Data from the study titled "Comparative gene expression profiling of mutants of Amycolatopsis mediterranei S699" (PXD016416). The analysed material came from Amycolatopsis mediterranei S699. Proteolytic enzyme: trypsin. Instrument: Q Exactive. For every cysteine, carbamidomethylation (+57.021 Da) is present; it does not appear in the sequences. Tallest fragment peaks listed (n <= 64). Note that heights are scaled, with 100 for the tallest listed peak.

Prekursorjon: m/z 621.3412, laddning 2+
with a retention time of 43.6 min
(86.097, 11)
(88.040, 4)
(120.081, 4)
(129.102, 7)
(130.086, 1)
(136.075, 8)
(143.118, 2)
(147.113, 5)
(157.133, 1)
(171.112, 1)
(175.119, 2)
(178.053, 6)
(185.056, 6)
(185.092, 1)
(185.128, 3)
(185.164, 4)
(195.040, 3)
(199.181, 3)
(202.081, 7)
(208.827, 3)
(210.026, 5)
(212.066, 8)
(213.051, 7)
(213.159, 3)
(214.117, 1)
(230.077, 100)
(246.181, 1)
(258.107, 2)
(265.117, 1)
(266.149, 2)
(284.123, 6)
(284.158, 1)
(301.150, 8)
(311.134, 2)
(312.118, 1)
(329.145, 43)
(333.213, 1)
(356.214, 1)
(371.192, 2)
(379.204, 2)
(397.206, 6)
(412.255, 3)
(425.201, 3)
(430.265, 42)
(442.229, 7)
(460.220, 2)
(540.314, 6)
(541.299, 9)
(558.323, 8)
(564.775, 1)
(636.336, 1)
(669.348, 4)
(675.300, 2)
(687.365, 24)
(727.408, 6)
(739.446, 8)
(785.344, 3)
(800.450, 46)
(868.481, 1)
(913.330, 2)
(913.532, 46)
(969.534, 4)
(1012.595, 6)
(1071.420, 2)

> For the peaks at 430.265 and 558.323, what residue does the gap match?
Gap: 128.058 | Match: glutamine (Q) | Residue mass: 128.059

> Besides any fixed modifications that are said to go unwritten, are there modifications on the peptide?
No, nothing to report.

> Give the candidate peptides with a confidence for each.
{"DNVLLEQPSVK": "99%"}

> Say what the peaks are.
b(2) 230.08
y(8) 913.53
y(7) 800.45
b(3) 329.15
y(4) 430.27
y(6) 687.37
immonium L/I 86.10
y(5)-17 541.30
a(3) 301.15
y(5) 558.32
b(2)-18 212.07
a(2) 202.08
b(2)-17 213.05
b(4) 442.23
y(1)-18 129.10
y(9) 1012.60
y(5)-18 540.31
y(1) 147.11
a(1) 88.04
internal-VL-28 185.16
b(4)-17 425.20
y(4)-18 412.26
internal-VL 213.16
internal-PSV-18 266.15
b(3)-18 311.13
internal-EQ 258.11
internal-LEQ 371.19
internal-NV 214.12
internal-PSV 284.16
b(3)-17 312.12
y(3) 333.21
y(2) 246.18
y(1)-17 130.09
internal-PS 185.09
internal-LLE 356.21

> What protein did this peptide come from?
Elongation factor Ts (tsf, A0A9R0NTU0), residues 233 to 243.

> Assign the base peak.
m/z 230.077: b(2), the first 2 residues (DN), charge 1+.

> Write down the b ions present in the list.
b2, b3 and b4.